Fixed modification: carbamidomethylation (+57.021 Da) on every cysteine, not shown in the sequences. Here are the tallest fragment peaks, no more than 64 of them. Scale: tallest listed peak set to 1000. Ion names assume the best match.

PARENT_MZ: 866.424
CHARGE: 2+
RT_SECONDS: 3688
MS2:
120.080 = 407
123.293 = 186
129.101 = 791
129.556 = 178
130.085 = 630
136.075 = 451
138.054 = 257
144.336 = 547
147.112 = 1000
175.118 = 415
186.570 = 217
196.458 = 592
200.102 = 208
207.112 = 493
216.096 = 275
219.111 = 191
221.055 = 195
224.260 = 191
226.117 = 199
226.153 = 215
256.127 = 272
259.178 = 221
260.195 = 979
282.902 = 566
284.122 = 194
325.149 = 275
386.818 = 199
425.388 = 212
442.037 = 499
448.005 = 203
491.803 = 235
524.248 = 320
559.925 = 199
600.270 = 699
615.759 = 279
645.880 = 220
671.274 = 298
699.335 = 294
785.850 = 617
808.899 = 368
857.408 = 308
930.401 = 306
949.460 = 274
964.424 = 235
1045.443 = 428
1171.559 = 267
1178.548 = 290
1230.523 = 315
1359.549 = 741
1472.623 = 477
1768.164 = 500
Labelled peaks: 147.112 (y1 +K) | 260.195 (y2 +I) | 808.899 (y14²⁺) | 600.270 (b5) | 699.335 (b6 +V) | 930.401 (b8 +CA) | 1230.523 (b11 +NGE) | 615.759 (b11²⁺) | 1359.549 (b12 +E) | 1472.623 (b13 +L) | 129.101 (y1-H2O) | 130.085 (y1-NH3) | 671.274 (b12-H2O²⁺) | 857.408 (p-H2O²⁺)
Peptide candidates: {"DRVNDVCANGEELIK": "secure, 99%"}
Elemental formula: C70H118N22O27S
Monoisotopic mass: 1730.8257 Da
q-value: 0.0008
From protein: Spectrin alpha chain, non-erythrocytic 1 (SPTAN1, A0A671Y1K4)
Residues: 1954-1968
Organism: Sparus aurata

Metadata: The sample was prepared from Sparus aurata. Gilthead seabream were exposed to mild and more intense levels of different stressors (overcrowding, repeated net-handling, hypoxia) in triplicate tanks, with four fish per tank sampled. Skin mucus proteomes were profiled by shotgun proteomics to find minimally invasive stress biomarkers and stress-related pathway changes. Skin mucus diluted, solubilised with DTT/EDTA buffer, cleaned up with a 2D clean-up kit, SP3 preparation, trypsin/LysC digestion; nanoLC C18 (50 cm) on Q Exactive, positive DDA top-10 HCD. Proteolysis was carried out with trypsin. Instrument used: Q Exactive.